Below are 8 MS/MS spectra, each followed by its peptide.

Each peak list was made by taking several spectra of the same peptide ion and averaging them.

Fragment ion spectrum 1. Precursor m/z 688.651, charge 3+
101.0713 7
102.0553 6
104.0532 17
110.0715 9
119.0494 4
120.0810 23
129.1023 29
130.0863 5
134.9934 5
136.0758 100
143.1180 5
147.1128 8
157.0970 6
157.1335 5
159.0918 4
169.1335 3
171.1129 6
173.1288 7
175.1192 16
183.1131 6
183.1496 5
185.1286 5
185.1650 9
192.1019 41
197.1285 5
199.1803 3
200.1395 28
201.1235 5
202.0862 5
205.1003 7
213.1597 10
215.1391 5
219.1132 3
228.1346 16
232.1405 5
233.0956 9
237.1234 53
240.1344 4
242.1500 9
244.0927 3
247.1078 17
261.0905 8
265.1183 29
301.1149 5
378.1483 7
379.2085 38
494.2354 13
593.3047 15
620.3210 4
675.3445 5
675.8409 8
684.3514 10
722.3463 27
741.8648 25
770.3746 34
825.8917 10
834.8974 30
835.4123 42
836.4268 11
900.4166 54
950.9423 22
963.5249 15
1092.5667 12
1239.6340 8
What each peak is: {"y1 +R": 175.12, "y2 +G": 232.14, "y3 +F": 379.21, "y4 +D": 494.24, "y5 +V": 593.30, "y6 +E": 722.35, "y8 +KI": 963.52, "y9 +E": 1092.57, "y10 +F": 1239.63, "y10^2+": 620.32, "y11^2+ +Q": 684.35, "y12^2+ +D": 741.86, "y13^2+ +G": 770.37, "y14^2+ +E": 834.90, "y15^2+ +M": 900.42, "y16^2+ +T": 950.94, "b2 +YT": 265.12, "y11-18^2+": 675.34, "y11-17^2+": 675.84, "y14-18^2+": 825.89, "b2-18": 247.11, "b3-18": 378.15, "a2": 237.12, "int FG": 205.10, "int TM": 233.10, "int DQ": 244.09, "int ME": 261.09, "int GDQ": 301.11, "imm Q": 101.07, "imm E": 102.06, "imm M": 104.05, "imm F": 120.08, "imm Y": 136.08, "y14^2+ iso1": 835.41}
Best candidate: YTMEGDQFEKIEVDFGR
ID confidence: 0.99
Lower-ranked matches: nothing close
Bond coverage: 15 of 16 | Order not shown by the fragments: K10-I11

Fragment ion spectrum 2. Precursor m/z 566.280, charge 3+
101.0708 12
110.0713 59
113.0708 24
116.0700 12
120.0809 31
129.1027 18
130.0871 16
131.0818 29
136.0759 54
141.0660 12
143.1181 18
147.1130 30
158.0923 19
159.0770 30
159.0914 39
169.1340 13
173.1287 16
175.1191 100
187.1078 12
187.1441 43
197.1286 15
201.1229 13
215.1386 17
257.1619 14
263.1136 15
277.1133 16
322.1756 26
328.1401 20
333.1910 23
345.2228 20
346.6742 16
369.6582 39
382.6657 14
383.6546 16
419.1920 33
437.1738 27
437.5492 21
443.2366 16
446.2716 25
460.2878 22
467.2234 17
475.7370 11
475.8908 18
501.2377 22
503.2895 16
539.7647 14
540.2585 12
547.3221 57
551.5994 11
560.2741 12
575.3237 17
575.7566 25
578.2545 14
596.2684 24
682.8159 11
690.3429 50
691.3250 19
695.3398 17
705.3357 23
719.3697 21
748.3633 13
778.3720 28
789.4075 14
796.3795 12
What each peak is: {"y1 +R": 175.12, "y3 +AV": 345.22, "y4 +T": 446.27, "y5 +T": 547.32, "y7 +GD": 719.37, "y13^3+": 475.89, "b2 +GT": 159.08, "y1-17": 158.09, "y2-17": 257.16, "b2-18": 141.07, "a2": 131.08, "parent-18^3+": 560.27, "imm Q": 101.07}
Best candidate: GTLDVNQVIGDTTAVR, carrying a potassium ion in place of a proton (+37.956 Da) at an undetermined site
ID confidence: 0.90
Lower-ranked matches: nothing close
Species: Escherichia coli

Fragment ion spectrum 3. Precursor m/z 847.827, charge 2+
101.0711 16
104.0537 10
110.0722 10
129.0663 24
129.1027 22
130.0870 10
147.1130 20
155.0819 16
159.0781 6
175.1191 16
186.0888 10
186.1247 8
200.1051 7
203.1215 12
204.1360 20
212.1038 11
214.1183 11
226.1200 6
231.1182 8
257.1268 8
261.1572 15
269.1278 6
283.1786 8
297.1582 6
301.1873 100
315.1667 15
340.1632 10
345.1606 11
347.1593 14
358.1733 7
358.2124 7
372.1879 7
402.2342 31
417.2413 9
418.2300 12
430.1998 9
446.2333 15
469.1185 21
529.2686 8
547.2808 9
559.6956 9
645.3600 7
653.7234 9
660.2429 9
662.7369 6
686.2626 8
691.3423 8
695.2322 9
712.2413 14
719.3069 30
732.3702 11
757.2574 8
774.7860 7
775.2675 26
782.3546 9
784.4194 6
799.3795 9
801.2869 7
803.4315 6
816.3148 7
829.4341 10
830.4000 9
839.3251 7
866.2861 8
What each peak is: {"y1 +K": 147.11, "y2 +N": 261.16, "y4 +GQ": 446.23, "b2 +GA": 129.07, "b3 +A": 200.11, "b4 +G": 257.13, "b5 +T": 358.17, "y1-18": 129.10, "y1-17": 130.09, "y3-17": 372.19, "y11-18^2+": 660.24, "y14-18^2+": 774.79, "b5-18": 340.16, "a2": 101.07, "parent-17^2+": 839.33, "imm M": 104.05}
Best candidate: GAAGTQYDDSNMGQNK, carrying a potassium ion in place of a proton (+37.956 Da) at an undetermined site
ID confidence: 0.99
Lower-ranked matches: nothing close
Species: Escherichia coli

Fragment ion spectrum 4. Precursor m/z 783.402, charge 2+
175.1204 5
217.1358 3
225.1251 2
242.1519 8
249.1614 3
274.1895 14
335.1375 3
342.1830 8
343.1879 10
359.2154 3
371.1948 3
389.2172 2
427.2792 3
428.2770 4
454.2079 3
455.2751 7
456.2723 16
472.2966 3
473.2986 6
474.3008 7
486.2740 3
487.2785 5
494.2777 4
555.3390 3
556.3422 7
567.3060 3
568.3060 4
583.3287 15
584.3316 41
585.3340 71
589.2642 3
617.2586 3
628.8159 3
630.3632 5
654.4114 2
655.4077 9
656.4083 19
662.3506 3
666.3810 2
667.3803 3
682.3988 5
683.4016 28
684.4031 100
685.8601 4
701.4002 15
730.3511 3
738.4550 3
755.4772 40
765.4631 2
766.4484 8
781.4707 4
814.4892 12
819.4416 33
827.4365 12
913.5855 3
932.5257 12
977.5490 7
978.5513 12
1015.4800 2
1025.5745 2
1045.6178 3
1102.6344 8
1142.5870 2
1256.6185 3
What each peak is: {"y1 +R": 175.12, "y4 +TFA": 494.28, "y7 +PLD": 819.44, "y8 +L": 932.53, "y9 +L": 1045.62, "y10 +G": 1102.63, "b3 +YGN": 335.14, "b6-17": 617.26, "b7-17": 730.35}
Best candidate: YGNEGLLPLDTFAR
ID confidence: 0.90
Lower-ranked matches: nothing close
Bond coverage: 7 of 13 | Species: Escherichia coli | Order not shown by the fragments: Y1-N3, P8-D10, T11-A13

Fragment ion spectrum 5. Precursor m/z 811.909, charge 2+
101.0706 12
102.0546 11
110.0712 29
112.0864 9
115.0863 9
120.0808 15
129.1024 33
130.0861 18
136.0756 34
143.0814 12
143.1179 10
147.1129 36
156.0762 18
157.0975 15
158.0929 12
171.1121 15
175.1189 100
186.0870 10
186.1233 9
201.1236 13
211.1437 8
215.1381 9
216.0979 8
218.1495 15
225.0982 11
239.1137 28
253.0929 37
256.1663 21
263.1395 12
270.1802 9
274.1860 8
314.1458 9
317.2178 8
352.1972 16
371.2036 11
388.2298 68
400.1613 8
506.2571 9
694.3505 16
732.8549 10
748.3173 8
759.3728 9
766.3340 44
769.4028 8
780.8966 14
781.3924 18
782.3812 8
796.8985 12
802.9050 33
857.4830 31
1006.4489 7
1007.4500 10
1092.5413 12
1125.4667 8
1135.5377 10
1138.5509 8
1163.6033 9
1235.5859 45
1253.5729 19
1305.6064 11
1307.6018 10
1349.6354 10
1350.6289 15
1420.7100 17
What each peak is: {"y1 +R": 175.12, "y2 +V": 274.19, "y3 +N": 388.23, "y8": 857.48, "b2 +AA": 143.08, "b3 +I": 256.17, "b8": 766.33, "b13": 1235.59, "b14 +N": 1349.64, "y1-17": 158.09, "y3-17": 371.20, "y11-17": 1135.54, "y13-17": 1350.63, "b8-18": 748.32, "a2": 115.09, "parent-18^2+": 802.91, "int VA-28": 143.12, "int VA": 171.11, "int IS": 201.12, "int SQ": 216.10, "imm Q": 101.07, "imm R-17": 112.09}
Best candidate: AAISQASDVAALDNVR, carrying a sodium ion in place of a proton (+21.982 Da) at an undetermined site
ID confidence: 0.90
Lower-ranked matches: nothing close
Species: Escherichia coli

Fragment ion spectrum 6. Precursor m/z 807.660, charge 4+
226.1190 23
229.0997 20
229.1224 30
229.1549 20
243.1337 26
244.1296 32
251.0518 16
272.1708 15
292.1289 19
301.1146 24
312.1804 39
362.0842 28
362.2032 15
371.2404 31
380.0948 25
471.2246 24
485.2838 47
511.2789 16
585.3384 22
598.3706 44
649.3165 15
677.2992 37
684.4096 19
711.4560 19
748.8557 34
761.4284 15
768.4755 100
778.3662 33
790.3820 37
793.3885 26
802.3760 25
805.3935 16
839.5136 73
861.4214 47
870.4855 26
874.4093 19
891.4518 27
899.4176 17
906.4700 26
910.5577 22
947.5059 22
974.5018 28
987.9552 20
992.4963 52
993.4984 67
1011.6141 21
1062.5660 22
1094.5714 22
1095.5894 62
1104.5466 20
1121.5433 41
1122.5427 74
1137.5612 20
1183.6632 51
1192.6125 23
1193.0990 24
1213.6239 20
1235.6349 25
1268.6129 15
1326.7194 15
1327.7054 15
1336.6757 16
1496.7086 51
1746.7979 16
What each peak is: {"y3 +PVR": 371.24, "y4 +N": 485.28, "y5 +L": 598.37, "y6 +L": 711.46, "y7 +G": 768.48, "y8 +A": 839.51, "y9 +A": 910.56, "y10 +T": 1011.61, "b4": 511.28, "b15": 1746.80, "b17^2+ +PM": 987.96, "int TAA-18": 226.12, "int TAA": 244.13, "int PMIE": 471.22}
Best candidate: YPHLPYQFQASEN[Deamidated]GLPMIETAAGLLNPVR
ID confidence: 0.85
Lower-ranked matches: nothing close
Bond coverage: 11 of 28 | Species: Escherichia coli | Order not shown by the fragments: Y1-L4, P5-L15, P16-M17, I18-E19, P27-R29

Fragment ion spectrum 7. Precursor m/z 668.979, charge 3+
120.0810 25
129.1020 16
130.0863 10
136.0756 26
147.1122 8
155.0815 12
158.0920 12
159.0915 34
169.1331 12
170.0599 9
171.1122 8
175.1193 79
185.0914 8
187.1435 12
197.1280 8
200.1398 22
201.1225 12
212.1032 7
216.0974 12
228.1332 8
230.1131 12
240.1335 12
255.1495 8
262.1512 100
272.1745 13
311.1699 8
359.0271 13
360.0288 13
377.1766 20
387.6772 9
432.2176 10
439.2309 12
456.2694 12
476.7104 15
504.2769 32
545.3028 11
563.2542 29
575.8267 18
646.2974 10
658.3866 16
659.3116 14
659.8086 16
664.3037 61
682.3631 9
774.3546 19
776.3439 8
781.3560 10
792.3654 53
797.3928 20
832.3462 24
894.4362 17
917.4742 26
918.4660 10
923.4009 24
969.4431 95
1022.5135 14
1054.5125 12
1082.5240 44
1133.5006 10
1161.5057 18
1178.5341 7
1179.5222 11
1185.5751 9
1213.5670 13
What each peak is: {"y1 +R": 175.12, "y2 +S": 262.15, "y3 +D": 377.18, "y4 +W": 563.25, "y5 +T": 664.30, "y6 +Q": 792.37, "y7 +M": 923.40, "b3 +WIR": 456.27, "b5 +PE": 682.36, "b6 +N[Deamidated]": 797.39, "b8 +GD": 969.44, "b9 +L": 1082.52, "b10 +M": 1213.57, "y1-17": 158.09, "y5-18": 646.30, "y6-18": 774.35, "y6-18^2+": 387.68, "y9-18": 1133.50, "b8-17^2+": 476.71, "a2": 272.17, "a10": 1185.58, "int QT-18": 212.10, "int QT": 230.11, "imm W": 159.09}
Best candidate: WIRPEN[Deamidated]GDLMQTWDSR
ID confidence: 0.99
Lower-ranked matches: nothing close
Bond coverage: 11 of 15 | Species: Escherichia coli | Order not shown by the fragments: W1-R3, P4-E5, G7-D8

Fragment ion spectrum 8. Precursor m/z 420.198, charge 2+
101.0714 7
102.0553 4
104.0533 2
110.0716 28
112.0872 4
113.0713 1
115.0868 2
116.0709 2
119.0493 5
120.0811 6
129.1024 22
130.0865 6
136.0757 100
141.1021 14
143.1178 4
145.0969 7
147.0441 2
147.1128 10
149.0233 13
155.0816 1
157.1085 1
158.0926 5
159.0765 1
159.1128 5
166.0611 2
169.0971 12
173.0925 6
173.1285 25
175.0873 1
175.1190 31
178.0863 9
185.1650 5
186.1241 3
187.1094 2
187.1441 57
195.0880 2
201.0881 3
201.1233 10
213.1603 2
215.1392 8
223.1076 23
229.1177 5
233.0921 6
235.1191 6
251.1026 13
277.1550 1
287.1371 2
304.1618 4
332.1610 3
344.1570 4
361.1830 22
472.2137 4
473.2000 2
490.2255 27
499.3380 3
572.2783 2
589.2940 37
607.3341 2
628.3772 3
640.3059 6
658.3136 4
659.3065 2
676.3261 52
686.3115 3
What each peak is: {"y1 +R": 175.12, "y2 +E": 304.16, "y3 +G": 361.18, "y4 +E": 490.23, "y5 +V": 589.29, "y6 +S": 676.33, "b2 +YS": 251.10, "y1-18": 157.11, "y1-17": 158.09, "y2-17": 287.14, "y3-17": 344.16, "y4-18": 472.21, "y4-17": 473.20, "y6-18": 658.31, "b2-18": 233.09, "b3-18": 332.16, "a2": 223.11, "int SV-28": 159.11, "int SV-18": 169.10, "int SV": 187.11, "int VE-28": 201.12, "int VE": 229.12, "imm E": 102.06, "imm R-17": 112.09, "imm Y": 136.08, "y6-18 iso1": 659.31}
Best candidate: YSVEGER
ID confidence: 0.99
Lower-ranked matches: nothing close
Bond coverage: 6 of 6 | Species: Escherichia coli | Order not shown by the fragments: none

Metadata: The sample material stems from Escherichia coli. Ions fragmented via HCD.